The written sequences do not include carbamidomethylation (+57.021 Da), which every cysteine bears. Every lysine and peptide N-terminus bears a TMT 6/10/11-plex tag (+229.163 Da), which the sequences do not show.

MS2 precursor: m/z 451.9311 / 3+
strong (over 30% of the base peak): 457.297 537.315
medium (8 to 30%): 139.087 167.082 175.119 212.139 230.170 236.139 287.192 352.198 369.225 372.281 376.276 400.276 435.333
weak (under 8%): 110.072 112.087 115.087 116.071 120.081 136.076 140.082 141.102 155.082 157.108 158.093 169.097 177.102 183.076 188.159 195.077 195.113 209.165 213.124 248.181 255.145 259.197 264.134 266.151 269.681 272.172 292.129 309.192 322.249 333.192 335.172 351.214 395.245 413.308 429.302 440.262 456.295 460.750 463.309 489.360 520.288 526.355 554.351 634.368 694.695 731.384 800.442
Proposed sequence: PQPAPPPAPPR
Certainty: 0.99
Modifications: only the fixed ones | Theoretical neutral mass: 1352.7768 Da | Precursor error: -3.9 ppm | Cleavages seen: 6 of 10 | Measured neutral mass: 1352.771 Da | Order taken from the database: P1-P5
Ion assignments: 112.087 -> imm R-NH3, 157.108 -> y1-H2O, 158.093 -> y1-NH3, 175.119 -> y1, 230.170 -> whole tag, 255.145 -> y2-NH3, 266.151 -> int PAP, 272.172 -> y2, 351.214 -> y3-H2O, 352.198 -> y3-NH3, 369.225 -> y3, 440.262 -> y4, 520.288 -> y5-NH3, 537.315 -> y5, 634.368 -> y6

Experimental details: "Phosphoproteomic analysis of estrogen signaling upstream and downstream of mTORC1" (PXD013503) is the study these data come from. Material from Homo sapiens was analysed. Recorded for this sample: strain: MCF-7; material: cells; mixed conditions: estrogen; estrogen plus rapamycin. The mass spectrometer was Q Exactive.